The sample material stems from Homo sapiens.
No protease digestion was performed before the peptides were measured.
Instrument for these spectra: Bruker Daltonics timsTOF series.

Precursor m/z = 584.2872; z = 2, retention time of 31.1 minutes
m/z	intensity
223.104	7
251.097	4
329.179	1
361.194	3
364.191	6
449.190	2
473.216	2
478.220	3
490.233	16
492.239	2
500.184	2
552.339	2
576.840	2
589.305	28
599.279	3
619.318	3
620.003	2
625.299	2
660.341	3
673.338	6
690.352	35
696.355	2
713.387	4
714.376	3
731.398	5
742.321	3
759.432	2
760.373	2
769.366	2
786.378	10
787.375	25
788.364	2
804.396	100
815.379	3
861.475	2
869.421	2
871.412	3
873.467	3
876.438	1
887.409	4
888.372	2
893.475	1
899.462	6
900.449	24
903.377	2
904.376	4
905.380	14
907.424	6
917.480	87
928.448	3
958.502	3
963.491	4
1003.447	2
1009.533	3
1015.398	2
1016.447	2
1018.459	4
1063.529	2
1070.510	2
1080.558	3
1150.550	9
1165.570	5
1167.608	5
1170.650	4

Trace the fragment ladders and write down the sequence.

Precursor (2+) at m/z 584.2872: neutral mass 1166.560 Da.

y ladder as read from the C-terminus, with water plus a proton (19.018) as the base:
y2 361.194: +342.176 = a gap that may be R + W (this step gives no order)
y3 490.233: +129.039 = E
y4 589.305: +99.072 = V
y5 690.352: +101.047 = T
y6 804.396: +114.044 = N
y7 917.480: +113.084 = L/I
y8 1080.558: +163.078 = Y
The whole peptide (MH+) lies 87.01 above the last y ion, matching S

b ladder (N-terminus first), start = proton (1.007):
b2 251.097: +250.090 = a gap that may be C + F, or S + Y (this step gives no order)
b3 364.191: +113.094 = L/I
b4 478.220: +114.029 = N
b? 963.491: +485.271 = a stretch of undetermined residues
Between the last b ion and the whole peptide (MH+ - H2O): 186.07 = W

Across the two ladders, b 963.491 to the complement of y 361.194: 156.11 = R

Answer: the peptide is SYLNTVERW, with calculated mass 1166.572 Da. The masses do not tell L from I, so that choice is not read from the ladders.

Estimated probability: 99%
Annotated peaks:
m/z 804.396: y6
m/z 917.480: y7
m/z 690.352: y5
m/z 589.305: y4
m/z 787.375: y6-NH3
m/z 900.449: y7-NH3
m/z 490.233: y3
m/z 786.378: y6-H2O
m/z 223.104: a2
m/z 364.191: b3
m/z 899.462: y7-H2O
m/z 673.338: y5-NH3
m/z 251.097: b2
m/z 963.491: b8
m/z 1080.558: y8
m/z 478.220: b4
m/z 660.341: b6-H2O
m/z 361.194: y2
m/z 1063.529: y8-NH3
m/z 473.216: y3-NH3
m/z 492.239: int(YLNT)
m/z 329.179: int(LNT)